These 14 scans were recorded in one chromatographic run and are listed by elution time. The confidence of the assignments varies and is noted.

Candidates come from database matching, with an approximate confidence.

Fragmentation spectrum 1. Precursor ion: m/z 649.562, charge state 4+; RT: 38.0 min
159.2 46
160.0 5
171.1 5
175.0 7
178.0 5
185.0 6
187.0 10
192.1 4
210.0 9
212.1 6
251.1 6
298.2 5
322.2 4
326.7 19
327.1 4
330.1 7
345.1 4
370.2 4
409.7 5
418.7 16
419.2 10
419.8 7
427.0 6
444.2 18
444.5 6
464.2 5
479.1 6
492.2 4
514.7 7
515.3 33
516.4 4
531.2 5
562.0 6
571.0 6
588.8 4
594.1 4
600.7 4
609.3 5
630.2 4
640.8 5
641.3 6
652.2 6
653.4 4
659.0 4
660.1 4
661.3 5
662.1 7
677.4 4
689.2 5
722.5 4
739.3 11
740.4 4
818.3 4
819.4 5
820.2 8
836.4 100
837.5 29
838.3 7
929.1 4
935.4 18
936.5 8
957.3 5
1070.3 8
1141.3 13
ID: KSVDDYQEC[Carbamidomethyl]YLAM[Carbamidomethyl]VPSHAVVAR
Estimated confidence: 50%
Next best: [Carbamidomethyl]-KSVDDYQEC[Carbamidomethyl]YLAMVPSHAVVAR [10%]
The site of the modification is ambiguous.
Measured neutral mass: 2594.219 Da
Peak identities for the leading candidate:
  175.0 y1
  326.7 y6^2
  345.1 y3
  418.7 b7^2 or y8^2
  444.2 y4
  515.3 y5
  516.4 y5 M+1
  739.3 y7
  740.4 y7 M+1
  836.4 y8
  837.5 y8 M+1
  935.4 y9
  936.5 y9 M+1
  1141.3 y19^2

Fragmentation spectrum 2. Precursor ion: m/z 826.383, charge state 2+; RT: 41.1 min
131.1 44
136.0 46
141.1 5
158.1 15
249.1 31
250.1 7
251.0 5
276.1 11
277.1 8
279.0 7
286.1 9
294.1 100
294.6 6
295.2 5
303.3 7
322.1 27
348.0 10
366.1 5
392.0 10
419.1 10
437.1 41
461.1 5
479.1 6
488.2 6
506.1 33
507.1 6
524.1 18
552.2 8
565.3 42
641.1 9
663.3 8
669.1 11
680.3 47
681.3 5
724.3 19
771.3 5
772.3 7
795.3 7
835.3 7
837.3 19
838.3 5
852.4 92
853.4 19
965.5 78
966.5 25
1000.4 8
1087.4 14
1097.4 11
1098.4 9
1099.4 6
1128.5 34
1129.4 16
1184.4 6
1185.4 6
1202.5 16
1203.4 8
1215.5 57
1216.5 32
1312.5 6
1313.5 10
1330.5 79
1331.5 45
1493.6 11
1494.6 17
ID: unknown
Measured neutral mass: 1650.751 Da

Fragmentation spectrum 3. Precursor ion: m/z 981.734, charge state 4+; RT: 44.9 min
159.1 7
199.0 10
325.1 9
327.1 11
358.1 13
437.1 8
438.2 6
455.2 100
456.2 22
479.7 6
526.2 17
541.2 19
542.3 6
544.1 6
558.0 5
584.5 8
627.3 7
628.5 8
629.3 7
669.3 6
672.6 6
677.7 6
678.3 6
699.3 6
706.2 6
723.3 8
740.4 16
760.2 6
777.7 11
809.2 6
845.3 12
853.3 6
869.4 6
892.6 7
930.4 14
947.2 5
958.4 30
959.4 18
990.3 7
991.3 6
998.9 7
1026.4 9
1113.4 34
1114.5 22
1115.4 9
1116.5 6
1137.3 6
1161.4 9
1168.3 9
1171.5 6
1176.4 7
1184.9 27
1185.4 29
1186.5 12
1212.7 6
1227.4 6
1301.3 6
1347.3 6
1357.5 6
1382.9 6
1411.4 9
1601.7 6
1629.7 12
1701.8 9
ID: KPSSQTSELPSETSGIAKPEEGQPTGSVSGNDITAPPNK at M+1
Estimated confidence: 85%
Bond coverage: 12 of 38
Measured neutral mass: 3922.907 Da (M+1 peak)
Peak identities:
  358.1 y3
  437.1 y4-H2O
  455.2 y4
  456.2 y4 M+1
  479.7 b9^2
  526.2 y5
  627.3 y6
  629.3 b6
  699.3 b7-NH3
  723.3 y7-NH3
  740.4 y7
  777.7 y16^2
  845.3 b8
  930.4 a9
  958.4 b9
  959.4 b9 M+1
  990.3 y20-H2O^2
  1026.4 y10
  1113.4 y11
  1185.4 b23^2
  1629.7 b16

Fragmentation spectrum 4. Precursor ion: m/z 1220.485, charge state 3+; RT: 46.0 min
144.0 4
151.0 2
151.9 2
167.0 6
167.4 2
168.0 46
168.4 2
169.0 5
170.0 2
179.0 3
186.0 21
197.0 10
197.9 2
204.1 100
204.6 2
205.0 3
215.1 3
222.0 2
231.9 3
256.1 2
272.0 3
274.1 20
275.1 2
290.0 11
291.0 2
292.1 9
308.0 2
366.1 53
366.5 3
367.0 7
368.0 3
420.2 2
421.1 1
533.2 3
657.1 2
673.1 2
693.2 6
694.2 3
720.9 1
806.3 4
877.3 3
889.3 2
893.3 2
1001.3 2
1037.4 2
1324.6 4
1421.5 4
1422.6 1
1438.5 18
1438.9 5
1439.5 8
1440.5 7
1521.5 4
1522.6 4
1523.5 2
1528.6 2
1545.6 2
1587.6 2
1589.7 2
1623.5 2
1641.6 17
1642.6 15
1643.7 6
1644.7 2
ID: C[Carbamidomethyl]INGTC[Carbamidomethyl]YC[Carbamidomethyl]EEGFTGEDC[Carbamidomethyl]GKPTC[Carbamidomethyl]PHAC[Carbamidomethyl]HTQGR
Estimated confidence: 25%
Next best: DRVN[Deamidated]GFSC[Carbamidomethyl]TC[Carbamidomethyl]PSGFSGSMC[Carbamidomethyl]QLDVDEC[Carbamidomethyl]ASTPC[Carbamidomethyl]R at M+1 [20%]; DRVNGFSC[Carbamidomethyl]TC[Carbamidomethyl]PSGFSGSMC[Carbamidomethyl]Q[Deamidated]LDVDEC[Carbamidomethyl]ASTPC[Carbamidomethyl]R at M+1 [5%]
Measured neutral mass: 3658.433 Da
Peak identities for the leading candidate:
  215.1 y2-NH3
  231.9 y2
  274.1 b2
  1324.6 y11
  1421.5 y12
  1422.6 y12 M+1
  1522.6 b26-H2O^2
  1589.7 y14-NH3
  1641.6 b28-H2O^2

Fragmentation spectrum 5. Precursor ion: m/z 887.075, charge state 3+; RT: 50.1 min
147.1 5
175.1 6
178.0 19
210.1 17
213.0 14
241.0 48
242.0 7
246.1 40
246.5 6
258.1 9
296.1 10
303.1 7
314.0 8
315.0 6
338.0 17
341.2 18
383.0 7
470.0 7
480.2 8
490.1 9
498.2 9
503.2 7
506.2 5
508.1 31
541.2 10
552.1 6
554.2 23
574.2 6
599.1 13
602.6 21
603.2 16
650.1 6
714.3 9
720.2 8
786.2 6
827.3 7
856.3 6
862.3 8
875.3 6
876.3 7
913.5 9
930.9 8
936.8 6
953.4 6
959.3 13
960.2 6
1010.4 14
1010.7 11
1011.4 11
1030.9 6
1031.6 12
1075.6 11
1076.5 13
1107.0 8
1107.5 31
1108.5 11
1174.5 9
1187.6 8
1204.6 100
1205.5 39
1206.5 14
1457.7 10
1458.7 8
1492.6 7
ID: C[Pyro-carbamidomethyl]PPC[Carbamidomethyl]TPESLAAC[Carbamidomethyl]KPPPGAAAGPAGDAR
Estimated confidence: 75%
Measured neutral mass: 2658.203 Da
Peak identities:
  175.1 y1
  210.1 y4^2
  213.0 a2
  241.0 b2
  246.1 y2
  338.0 b3
  470.0 a4
  498.2 b4 or y16^3
  554.2 y13^2
  599.1 b5
  602.6 y14^2
  714.3 y8
  856.3 y10
  913.5 y11
  1010.4 y12
  1030.9 y22^2
  1107.5 y13
  1108.5 y13 M+1
  1204.6 y14
  1205.5 y14 M+1
  1492.6 y16

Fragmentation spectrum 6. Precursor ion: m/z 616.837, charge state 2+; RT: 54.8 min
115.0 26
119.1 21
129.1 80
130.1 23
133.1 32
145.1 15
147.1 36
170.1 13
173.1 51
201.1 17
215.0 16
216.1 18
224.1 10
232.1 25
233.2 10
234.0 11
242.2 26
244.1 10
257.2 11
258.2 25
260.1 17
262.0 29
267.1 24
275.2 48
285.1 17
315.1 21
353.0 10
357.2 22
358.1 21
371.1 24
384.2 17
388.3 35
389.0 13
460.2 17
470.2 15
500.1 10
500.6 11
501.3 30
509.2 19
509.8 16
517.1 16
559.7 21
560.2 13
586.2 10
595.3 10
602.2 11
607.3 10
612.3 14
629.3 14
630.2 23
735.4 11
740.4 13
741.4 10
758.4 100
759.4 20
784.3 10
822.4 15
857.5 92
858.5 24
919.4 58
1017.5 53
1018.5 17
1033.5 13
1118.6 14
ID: [Carbamyl]-ATC[Carbamidomethyl]VEQILKK
Estimated confidence: 85%
Bond coverage: 9 of 9
Measured neutral mass: 1231.659 Da
Peak identities:
  115.0 b1
  129.1 y1-H2O
  147.1 y1
  216.1 b2
  257.2 y2-H2O
  258.2 y2-NH3
  275.2 y2
  388.3 y3
  501.3 y4
  509.2 y8^2
  586.2 b5-H2O
  612.3 y5-NH3
  629.3 y5
  740.4 y6-H2O
  758.4 y6
  759.4 y6 M+1
  857.5 y7
  858.5 y7 M+1
  1017.5 y8
  1018.5 y8 M+1
  1118.6 y9

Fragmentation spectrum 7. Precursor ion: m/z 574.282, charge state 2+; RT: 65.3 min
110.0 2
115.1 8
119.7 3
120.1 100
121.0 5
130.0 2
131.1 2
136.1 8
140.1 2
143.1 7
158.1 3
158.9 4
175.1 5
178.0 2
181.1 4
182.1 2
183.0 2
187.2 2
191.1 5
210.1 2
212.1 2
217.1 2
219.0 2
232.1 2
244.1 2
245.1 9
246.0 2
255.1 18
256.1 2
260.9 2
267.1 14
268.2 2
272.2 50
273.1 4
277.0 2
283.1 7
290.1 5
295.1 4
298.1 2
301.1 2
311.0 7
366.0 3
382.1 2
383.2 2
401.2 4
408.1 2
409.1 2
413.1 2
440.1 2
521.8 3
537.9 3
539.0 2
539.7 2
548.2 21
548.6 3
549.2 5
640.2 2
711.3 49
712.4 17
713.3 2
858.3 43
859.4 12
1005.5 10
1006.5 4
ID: AAFFYFEPR
Estimated confidence: 99%
Bond coverage: 7 of 8
Measured neutral mass: 1146.549 Da
Specificity: one end was not made by the enzyme
Peak identities:
  115.1 a2
  120.1 immonium F
  136.1 immonium Y
  143.1 b2
  158.1 y1-NH3
  175.1 y1
  255.1 y2-NH3
  272.2 y2
  290.1 b3
  383.2 y3-H2O
  401.2 y3
  548.2 y4
  711.3 y5
  712.4 y5 M+1
  858.3 y6
  859.4 y6 M+1
  1005.5 y7
  1006.5 y7 M+1

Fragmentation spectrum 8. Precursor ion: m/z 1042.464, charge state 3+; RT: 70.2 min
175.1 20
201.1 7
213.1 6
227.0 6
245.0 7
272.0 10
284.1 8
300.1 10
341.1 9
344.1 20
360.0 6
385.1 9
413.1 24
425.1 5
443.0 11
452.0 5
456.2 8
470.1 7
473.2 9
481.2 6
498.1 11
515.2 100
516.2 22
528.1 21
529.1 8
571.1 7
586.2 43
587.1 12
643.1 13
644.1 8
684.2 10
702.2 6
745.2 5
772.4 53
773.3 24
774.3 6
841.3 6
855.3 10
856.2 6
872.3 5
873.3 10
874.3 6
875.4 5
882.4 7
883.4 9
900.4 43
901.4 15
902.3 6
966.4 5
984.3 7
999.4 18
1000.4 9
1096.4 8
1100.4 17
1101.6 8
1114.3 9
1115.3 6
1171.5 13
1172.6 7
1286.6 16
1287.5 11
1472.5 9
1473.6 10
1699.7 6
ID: C[Pyro-carbamidomethyl]GVLDDETQLAGGAGPEGEDATVQWAPQDR
Estimated confidence: 75%
Measured neutral mass: 3124.370 Da
Peak identities:
  175.1 y1
  201.1 b2
  272.0 a3 or y2-H2O
  300.1 b3
  385.1 a4
  413.1 b4
  498.1 y4-NH3
  515.2 y4
  516.2 y4 M+1
  528.1 b5
  529.1 b5 M+1
  586.2 y5
  587.1 y5 M+1
  643.1 b6
  772.4 y6
  773.3 y6 M+1
  855.3 b8-H2O
  856.2 b8-H2O M+1
  873.3 b8
  874.3 b8 M+1
  882.4 y7-H2O
  883.4 y7-NH3
  900.4 y7
  901.4 y7 M+1
  984.3 b9-NH3
  999.4 y8
  1000.4 y8 M+1
  1096.4 b10-H2O
  1100.4 y9
  1101.6 y9 M+1
  1114.3 b10
  1115.3 b10 M+1
  1171.5 y10
  1172.6 y10 M+1
  1286.6 y11
  1287.5 y11 M+1
  1472.5 y13
  1473.6 y13 M+1

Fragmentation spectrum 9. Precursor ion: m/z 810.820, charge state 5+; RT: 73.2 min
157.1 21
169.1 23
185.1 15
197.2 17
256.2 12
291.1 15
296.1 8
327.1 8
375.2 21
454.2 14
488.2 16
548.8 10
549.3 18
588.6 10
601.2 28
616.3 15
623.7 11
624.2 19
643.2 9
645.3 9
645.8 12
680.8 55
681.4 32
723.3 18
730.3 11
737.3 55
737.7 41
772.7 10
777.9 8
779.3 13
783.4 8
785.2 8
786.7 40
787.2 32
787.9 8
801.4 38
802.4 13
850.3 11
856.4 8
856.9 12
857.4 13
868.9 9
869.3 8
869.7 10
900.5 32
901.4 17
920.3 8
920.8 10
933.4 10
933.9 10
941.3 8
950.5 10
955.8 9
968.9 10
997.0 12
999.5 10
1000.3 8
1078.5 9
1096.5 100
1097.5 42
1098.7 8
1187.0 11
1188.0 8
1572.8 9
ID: AIAAHEADAVM[Carbamidomethyl]VDGGLVYEAGLKPYNLKPVVAEFYGSK
Estimated confidence: 35%
Measured neutral mass: 4049.064 Da
Peak identities:
  157.1 a2
  185.1 b2
  256.2 b3
  291.1 y3
  327.1 b4
  454.2 y4
  548.8 y10^2
  601.2 y5
  730.3 y6
  737.3 y20^3
  779.3 b8
  783.4 y7-H2O
  801.4 y7
  802.4 y7 M+1
  850.3 b9
  900.5 y8
  901.4 y8 M+1
  920.3 y16^2
  999.5 y9
  1000.3 y9 M+1
  1096.5 y10
  1097.5 y10 M+1
  1187.0 y21^2

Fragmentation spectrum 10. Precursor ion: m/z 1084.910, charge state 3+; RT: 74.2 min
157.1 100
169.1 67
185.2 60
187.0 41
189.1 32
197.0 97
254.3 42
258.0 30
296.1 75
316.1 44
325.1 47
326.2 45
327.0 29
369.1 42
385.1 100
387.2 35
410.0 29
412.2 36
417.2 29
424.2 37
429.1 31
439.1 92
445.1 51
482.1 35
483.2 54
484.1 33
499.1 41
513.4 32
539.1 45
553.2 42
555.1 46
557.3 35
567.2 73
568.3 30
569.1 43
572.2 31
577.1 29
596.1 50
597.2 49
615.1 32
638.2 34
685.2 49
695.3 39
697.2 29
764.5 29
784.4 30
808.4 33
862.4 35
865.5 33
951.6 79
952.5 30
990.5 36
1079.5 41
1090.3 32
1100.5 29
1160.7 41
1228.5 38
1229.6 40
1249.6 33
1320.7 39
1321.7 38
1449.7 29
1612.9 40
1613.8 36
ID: AISNNEADAVTLDGGLVYEAGLKPNNLKPVVA
Estimated confidence: 90%
Bond coverage: 10 of 31
Measured neutral mass: 3251.708 Da
Specificity: one end was not made by the enzyme
Peak identities:
  157.1 a2
  185.2 b2
  189.1 y2
  385.1 y4
  513.4 y5
  951.6 y9
  952.5 y9 M+1
  1079.5 y10
  1249.6 y12
  1320.7 y13
  1321.7 y13 M+1
  1449.7 y14
  1612.9 y15
  1613.8 y15 M+1

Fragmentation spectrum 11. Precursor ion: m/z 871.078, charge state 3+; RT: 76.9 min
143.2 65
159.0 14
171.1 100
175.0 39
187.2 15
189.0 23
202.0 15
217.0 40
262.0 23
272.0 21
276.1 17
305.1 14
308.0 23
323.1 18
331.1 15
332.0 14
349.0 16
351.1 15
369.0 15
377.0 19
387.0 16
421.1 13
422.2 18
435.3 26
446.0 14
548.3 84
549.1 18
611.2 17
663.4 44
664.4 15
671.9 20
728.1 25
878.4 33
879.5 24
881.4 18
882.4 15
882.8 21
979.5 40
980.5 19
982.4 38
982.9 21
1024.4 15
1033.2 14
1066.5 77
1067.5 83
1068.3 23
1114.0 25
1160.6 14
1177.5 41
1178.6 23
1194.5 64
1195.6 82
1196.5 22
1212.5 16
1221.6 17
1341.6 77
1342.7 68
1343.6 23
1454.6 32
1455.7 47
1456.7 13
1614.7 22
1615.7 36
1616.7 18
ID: AVTDC[Carbamidomethyl]TSNFC[Carbamidomethyl]LFQ[Deamidated]STSKDLLFR
Estimated confidence: 65%
Next best: AVTDC[Carbamidomethyl]TSN[Deamidated]FC[Carbamidomethyl]LFQSTSKDLLFR [20%]
The site of the modification is ambiguous.
Measured neutral mass: 2610.212 Da
Peak identities for the leading candidate:
  143.2 a2
  171.1 b2
  175.0 y1
  272.0 b3
  305.1 y2-NH3
  369.0 b4-H2O
  387.0 b4
  435.3 y3
  548.3 y4
  663.4 y5
  664.4 y5 M+1
  671.9 y11^2
  878.4 y7
  979.5 y8
  980.5 y8 M+1
  982.4 y16^2
  1033.2 y17^2
  1066.5 y9
  1195.6 y10
  1196.5 y10 M+1
  1212.5 y20-NH3^2 or y20-H2O^2
  1455.7 y12
  1456.7 y12 M+1
  1615.7 y13
  1616.7 y13 M+1

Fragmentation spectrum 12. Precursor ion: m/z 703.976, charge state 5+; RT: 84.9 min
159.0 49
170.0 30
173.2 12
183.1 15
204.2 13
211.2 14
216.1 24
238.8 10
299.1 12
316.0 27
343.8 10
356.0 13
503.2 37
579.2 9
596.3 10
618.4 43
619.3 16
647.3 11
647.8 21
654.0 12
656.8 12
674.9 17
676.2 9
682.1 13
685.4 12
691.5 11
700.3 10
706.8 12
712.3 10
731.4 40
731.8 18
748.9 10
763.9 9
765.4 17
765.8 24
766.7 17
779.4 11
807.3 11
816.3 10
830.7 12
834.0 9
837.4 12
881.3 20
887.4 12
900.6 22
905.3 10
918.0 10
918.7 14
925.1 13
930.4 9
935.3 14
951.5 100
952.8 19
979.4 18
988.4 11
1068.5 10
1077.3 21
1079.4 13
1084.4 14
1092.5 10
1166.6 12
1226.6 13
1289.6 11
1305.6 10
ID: WELLQQMNVGTRPINLE[Carbamidomethyl]PIFQGYIDSLKR
Estimated confidence: 20%
Next best: WELLQQM[Carbamidomethyl]NVGTRPINLEPIFQGYIDSLKR [20%]
The site of the modification is ambiguous.
Measured neutral mass: 3514.844 Da
Peak identities for the leading candidate:
  159.0 immonium W
  316.0 b2
  503.2 y4
  618.4 y5
  619.3 y5 M+1
  731.4 y6
  834.0 b14^2
  951.5 y8
  1079.4 y9
  1226.6 y10

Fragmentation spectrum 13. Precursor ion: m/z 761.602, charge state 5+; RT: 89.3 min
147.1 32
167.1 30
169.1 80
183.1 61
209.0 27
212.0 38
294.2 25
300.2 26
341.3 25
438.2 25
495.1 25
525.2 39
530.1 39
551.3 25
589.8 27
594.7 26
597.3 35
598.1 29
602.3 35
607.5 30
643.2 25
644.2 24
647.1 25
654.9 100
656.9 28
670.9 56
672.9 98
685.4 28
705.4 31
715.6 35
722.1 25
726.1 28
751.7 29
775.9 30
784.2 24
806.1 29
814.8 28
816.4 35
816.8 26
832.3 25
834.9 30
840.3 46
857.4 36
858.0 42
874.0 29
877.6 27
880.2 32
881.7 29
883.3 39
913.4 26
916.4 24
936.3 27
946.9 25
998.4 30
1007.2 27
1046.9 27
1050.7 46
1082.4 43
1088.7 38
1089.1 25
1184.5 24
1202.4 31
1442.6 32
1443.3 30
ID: APLPNLEALH[Carbamidomethyl]QVEIELSEHALTTDTAIHTDNLLK
Estimated confidence: 10%
Next best: APLPNLEALHQVEIE[Carbamidomethyl]LSEHALTTDTAIHTDNLLK [10%]; APLPNLEALHQVE[Carbamidomethyl]IELSEHALTTDTAIHTDNLLK [10%]
The site of the modification is ambiguous.
Measured neutral mass: 3802.974 Da
Peak identities for the leading candidate:
  147.1 y1
  169.1 b2
  602.3 y5
  670.9 b12^2
  685.4 y6-H2O
  722.1 y13^2
  840.3 y7
  913.4 b16^2
  946.9 y17^2
  1046.9 y19^2
  1442.6 y13

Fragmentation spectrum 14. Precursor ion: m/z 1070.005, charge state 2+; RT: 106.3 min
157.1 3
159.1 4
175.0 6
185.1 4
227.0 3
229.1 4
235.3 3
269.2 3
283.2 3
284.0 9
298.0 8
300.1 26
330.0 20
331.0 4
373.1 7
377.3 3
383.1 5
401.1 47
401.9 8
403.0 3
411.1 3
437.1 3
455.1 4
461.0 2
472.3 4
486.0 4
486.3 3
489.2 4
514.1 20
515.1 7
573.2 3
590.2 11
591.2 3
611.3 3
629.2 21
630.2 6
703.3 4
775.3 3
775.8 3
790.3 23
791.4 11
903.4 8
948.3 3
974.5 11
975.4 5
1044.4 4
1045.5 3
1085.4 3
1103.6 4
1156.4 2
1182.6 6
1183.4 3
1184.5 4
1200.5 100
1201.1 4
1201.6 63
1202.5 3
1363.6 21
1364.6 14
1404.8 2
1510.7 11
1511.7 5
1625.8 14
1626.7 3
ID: C[Pyro-carbamidomethyl]WALDFYPEAISLTWQR
Estimated confidence: 75%
Measured neutral mass: 2137.995 Da
Peak identities:
  157.1 y1-H2O
  159.1 immonium W
  175.0 y1
  330.0 b2
  373.1 a3
  383.1 b3-H2O
  401.1 b3
  401.9 b3 M+1
  486.3 a4
  489.2 y3
  514.1 b4
  515.1 b4 M+1
  573.2 y4-NH3
  590.2 y4
  591.2 y4 M+1
  611.3 b5-H2O
  629.2 b5
  630.2 b5 M+1
  703.3 y5
  790.3 y6
  791.4 y6 M+1
  903.4 y7
  974.5 y8
  975.4 y8 M+1
  1085.4 y9-H2O
  1103.6 y9
  1182.6 y10-H2O
  1183.4 y10-H2O M+1
  1200.5 y10
  1363.6 y11
  1364.6 y11 M+1
  1510.7 y12
  1511.7 y12 M+1
  1625.8 y13
  1626.7 y13 M+1

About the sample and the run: The peptides come from proteins digested with trypsin. Frag. method: HCD. The fragment scans are low resolution (about ±0.5 m/z).